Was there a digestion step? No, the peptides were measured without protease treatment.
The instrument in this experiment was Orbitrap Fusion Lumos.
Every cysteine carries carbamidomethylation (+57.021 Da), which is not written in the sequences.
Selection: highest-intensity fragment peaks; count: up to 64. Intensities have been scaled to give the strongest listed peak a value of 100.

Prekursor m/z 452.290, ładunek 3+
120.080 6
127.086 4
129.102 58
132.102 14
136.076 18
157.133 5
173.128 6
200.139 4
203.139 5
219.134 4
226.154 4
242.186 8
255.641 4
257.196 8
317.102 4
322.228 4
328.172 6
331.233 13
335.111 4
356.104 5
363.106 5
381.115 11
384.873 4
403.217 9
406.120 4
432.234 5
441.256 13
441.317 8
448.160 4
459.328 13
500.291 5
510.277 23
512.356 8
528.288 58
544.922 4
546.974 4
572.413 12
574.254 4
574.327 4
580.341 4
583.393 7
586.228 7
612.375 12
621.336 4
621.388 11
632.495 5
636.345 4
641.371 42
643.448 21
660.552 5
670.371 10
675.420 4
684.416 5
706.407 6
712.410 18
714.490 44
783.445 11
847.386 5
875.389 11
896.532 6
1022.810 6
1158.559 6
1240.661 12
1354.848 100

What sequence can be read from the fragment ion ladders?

Neutral mass 1353.848 Da (precursor m/z 452.290, 3+).

y ladder, starting at 19.018 for water plus a proton, read from the C-terminus:
y1 132.102: +113.084 = L/I
y2 203.139: +71.037 = A
y3 331.233: +128.094 = K
y4 459.328: +128.095 = K
y5 572.413: +113.085 = L/I
y6 643.448: +71.035 = A
y7 714.490: +71.042 = A
From the last y ion to the intact peptide (MH+): 640.37 = residues not identified by this step

b ladder from the N-terminus, baseline proton = 1.007:
b 328.172: +327.165 = residues not identified by this step
b 441.256: +113.084 = L/I
b 528.288: +87.032 = S
b 641.371: +113.083 = L/I
b 712.410: +71.039 = A
b 783.445: +71.035 = A
b 896.532: +113.087 = L/I

Result: (327.165 Da)LSLAALKKAL, incomplete where a mass is shown. Mass does not tell L from I, so L stands for either.

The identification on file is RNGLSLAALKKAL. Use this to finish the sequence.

RNG accounts for the 327.165 gap (calc. 327.166).
Whole peptide: calculated 1353.846 Da, measured 1353.848.

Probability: 99%
Peak labels: 132.10 y1+, 203.14 y2+, 331.23 y3+, 459.33 y4+, 572.41 y5+, 643.45 y6+, 322.23 y6++, 714.49 y7+, 328.17 b3+, 441.26 b4+, 528.29 b5+, 641.37 b6+, 712.41 b7+, 783.45 b8+, 896.53 b9+, 441.32 y4-H2O+, 510.28 b5-H2O+, 255.64 b5-H2O++, 500.29 a5+, 684.42 a7+, 1354.85 p+, 200.14 KA internal, 242.19 LK internal, 257.20 KK internal